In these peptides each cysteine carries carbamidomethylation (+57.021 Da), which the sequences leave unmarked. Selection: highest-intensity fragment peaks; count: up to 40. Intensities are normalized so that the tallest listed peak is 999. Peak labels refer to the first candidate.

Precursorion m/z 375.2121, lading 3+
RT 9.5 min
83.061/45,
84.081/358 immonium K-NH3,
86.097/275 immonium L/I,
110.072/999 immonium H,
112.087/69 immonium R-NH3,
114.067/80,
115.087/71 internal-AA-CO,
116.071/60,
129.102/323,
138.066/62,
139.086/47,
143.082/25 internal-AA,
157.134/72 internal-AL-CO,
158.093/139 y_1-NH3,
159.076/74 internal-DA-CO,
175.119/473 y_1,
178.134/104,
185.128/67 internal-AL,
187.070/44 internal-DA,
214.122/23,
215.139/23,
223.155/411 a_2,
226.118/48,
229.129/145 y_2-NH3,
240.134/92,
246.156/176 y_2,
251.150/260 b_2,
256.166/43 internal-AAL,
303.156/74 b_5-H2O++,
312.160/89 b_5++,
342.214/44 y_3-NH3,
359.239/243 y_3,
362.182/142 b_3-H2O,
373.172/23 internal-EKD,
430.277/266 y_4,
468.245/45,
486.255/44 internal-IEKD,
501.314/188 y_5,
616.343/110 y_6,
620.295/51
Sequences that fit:
#1 HIEKDAALAR: 0.99
PTMs: none
Formula: C48H82N16O15
Monoisotopic mass: 1122.6146 Da
Precursor error: -0.1 ppm
Matched intensity: 83%
Backbone bonds with an ion: 7 of 9
From protein: Chaperone protein ClpB (clpB, A0A1I7NUB9)
Observed mass: 1122.614 Da
Residues whose order the peaks leave open: H1-I2, E3-K4

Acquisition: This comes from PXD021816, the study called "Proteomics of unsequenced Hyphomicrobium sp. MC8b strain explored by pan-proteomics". The sample originates from Hyphomicrobium sp. MC8b. Proteolysis: trypsin. The experiment used Q Exactive HF as its mass spectrometer.